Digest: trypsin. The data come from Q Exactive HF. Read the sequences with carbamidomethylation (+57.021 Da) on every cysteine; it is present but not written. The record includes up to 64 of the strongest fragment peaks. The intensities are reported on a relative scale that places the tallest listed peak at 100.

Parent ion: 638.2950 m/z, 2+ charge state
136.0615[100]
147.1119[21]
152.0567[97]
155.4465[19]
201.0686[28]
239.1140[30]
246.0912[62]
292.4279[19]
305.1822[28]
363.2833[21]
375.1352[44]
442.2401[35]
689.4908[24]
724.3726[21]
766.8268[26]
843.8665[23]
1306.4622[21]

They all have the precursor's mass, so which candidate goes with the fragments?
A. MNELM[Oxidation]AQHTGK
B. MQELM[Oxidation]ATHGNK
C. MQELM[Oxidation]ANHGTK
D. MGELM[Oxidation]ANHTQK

Selected: A, MNELM[Oxidation]AQHTGK.

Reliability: 0.99
Peak identities: 147.1119 -> y1; 305.1822 -> y3; 442.2401 -> y4; 246.0912 -> b2; 375.1352 -> b3; 724.3726 -> y7-CH4SO